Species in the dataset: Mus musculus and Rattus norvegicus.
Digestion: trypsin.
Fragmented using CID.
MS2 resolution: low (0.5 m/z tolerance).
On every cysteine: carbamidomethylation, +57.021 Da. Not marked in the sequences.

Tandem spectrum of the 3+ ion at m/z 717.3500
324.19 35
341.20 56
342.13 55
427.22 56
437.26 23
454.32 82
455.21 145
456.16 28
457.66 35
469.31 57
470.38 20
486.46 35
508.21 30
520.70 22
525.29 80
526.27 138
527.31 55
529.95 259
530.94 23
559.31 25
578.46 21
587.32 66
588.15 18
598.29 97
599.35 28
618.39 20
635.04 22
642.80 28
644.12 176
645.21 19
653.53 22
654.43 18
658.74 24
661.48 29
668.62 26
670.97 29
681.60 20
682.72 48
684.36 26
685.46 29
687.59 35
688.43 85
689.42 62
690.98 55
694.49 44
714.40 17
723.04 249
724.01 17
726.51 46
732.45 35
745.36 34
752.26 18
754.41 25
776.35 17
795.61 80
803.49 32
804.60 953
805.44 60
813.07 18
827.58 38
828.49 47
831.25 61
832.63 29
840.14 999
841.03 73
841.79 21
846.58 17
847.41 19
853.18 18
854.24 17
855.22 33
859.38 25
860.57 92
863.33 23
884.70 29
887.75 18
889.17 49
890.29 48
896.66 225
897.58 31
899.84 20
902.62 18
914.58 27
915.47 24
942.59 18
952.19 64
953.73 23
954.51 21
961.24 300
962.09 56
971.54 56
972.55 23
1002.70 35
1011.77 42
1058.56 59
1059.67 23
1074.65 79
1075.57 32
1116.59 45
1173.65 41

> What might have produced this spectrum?
* QTEIAYGTLDSGSTKEFFR, 99%

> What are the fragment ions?
b(4)-H2O 454.32 | b(4)-NH3 455.21 | b(4)-NH3 iso1 456.16 | y(3) 469.31 | y(3) iso1 470.38 | b(5)-NH3 526.27 | b(5)-NH3 iso1 527.31 | y(9)++ 529.95 | y(4) 598.29 | y(4) iso1 599.35 | y(11)++ 644.12 | b(6)-H2O 688.43 | y(13)++ 723.04 | y(5) 726.51 | y(14)-H2O++ 795.61 | y(14)++ 804.60 | y(6) 827.58 | y(15)++ 840.14 | y(16)++ 896.66 | y(7) 914.58 | y(17)++ 961.24 | y(8) 971.54 | y(8) iso1 972.55 | y(9) 1058.56 | y(9) iso1 1059.67 | y(10) 1173.65

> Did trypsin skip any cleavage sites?
Yes, 1; the enzyme did not cut after K15.

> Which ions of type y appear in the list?
y3, y4, y5, y6, y7, y8, y9, y10, y11, y13, y14, y15, y16 and y17.